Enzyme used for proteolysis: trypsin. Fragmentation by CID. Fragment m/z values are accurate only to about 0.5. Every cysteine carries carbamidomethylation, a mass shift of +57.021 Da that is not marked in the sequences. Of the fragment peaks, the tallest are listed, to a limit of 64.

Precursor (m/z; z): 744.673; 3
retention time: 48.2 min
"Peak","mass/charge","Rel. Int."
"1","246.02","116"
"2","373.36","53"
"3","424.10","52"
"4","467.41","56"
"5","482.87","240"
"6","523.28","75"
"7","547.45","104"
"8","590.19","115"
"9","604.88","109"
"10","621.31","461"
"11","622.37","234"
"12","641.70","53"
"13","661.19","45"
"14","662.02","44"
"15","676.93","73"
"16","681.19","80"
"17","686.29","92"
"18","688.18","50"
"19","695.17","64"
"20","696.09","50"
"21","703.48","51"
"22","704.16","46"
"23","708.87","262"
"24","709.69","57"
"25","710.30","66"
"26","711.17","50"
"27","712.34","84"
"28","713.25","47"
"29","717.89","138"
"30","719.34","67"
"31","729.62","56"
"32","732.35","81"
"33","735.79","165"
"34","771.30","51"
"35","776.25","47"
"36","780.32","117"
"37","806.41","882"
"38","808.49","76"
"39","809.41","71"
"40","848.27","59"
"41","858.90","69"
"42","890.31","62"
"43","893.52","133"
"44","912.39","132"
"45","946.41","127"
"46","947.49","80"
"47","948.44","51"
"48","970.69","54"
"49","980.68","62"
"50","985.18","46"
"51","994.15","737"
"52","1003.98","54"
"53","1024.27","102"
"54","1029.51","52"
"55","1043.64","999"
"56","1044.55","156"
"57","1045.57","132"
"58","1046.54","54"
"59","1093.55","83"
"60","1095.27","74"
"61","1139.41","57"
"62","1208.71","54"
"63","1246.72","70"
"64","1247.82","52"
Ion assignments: 246.02 y2; 482.87 b9++; 547.45 b10++; 604.88 b11++; 621.31 y5; 622.37 y5 iso1; 681.19 b6; 717.89 y12-H2O++; 732.35 y6-NH3; 776.25 y13++; 780.32 b7; 806.41 b14++; 893.52 b8; 912.39 b16++; 946.41 b9-H2O; 947.49 b9-H2O iso1; 994.15 b17++; 1024.27 y8; 1043.64 b18++; 1093.55 b10; 1139.41 y9; 1208.71 b11
Putative IDs:
1. HAAQICVLAEDCDQPDYVK	uncertain, 50%
2. HAAQLCVLAEDCDQPDYVK	uncertain, 50%
Measured neutral mass: 2230.997 Da